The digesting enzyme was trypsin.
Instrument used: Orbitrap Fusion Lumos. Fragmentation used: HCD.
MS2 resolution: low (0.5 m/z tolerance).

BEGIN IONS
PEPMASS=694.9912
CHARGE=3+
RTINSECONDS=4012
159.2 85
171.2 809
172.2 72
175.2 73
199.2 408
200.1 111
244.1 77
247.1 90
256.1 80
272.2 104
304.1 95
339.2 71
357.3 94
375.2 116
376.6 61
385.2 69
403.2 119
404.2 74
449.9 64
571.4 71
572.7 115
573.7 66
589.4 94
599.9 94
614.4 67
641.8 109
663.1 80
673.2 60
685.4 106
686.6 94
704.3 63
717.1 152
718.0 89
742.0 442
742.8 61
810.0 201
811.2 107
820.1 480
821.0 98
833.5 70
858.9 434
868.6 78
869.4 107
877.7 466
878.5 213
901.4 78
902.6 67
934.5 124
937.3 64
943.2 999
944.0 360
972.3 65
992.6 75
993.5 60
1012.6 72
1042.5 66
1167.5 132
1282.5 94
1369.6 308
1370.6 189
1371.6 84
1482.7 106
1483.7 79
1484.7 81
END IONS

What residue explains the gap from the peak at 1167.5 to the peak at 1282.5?
The separation is 115.0, consistent with aspartate (D) at residue mass 115.0.

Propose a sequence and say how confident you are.
  VVMDGVISDHEC[Nethylmaleimide]QELQR (99%)

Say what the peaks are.
y15++ at 943.2, a2 at 171.2, y13++ at 820.1, y14++ at 877.7, y11++ at 742.0, b2 at 199.2, y10 at 1369.6, y10 isotope at 1370.6, y8 at 1167.5, y9++ at 641.8, y10++ at 685.4, y11 at 1482.7, y9 at 1282.5, y11 isotope at 1483.7, y6 at 901.4, y14-H2O++ at 868.6, y16++ at 992.6, y1 at 175.2, y7-H2O at 1012.6, b9-H2O++ at 449.9

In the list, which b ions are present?
b2.

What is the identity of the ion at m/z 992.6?
The peak at m/z 992.6 is y16++: the last 16 residues (VMDGVISDHECQELQR), charge 2+.